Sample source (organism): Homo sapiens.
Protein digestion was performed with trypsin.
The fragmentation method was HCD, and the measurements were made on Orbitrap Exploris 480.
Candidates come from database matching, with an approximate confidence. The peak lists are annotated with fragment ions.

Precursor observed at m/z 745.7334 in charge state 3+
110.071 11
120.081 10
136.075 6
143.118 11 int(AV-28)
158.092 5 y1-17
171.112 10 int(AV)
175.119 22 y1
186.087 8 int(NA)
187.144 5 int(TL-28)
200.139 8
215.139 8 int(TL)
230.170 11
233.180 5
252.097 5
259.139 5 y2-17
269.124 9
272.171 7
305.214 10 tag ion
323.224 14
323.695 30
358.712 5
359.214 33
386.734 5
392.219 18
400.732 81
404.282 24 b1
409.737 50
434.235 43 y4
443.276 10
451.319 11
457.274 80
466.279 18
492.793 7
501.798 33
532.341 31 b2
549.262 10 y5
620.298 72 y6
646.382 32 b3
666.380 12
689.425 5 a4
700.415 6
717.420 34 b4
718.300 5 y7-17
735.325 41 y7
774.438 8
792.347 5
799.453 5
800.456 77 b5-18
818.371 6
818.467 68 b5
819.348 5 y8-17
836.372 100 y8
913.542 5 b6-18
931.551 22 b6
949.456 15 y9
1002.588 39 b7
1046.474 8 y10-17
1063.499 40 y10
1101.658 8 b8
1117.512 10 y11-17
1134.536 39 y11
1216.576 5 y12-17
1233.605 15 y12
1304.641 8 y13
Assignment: [TMTpro]-VQNATLAVANITN[Deamidated]ADSATR
Confidence in the match: firm
Molecular formula: C87[13C]7H160N26[15N]2O34; Error: -1.9 ppm; Explained intensity: 63%; Cleavages seen: 16 of 18; Source protein: Stomatin (STOM, P27105); Residues: 126-144; Protein's organism: Homo sapiens; Order not fixed by the main ion series: S16-T18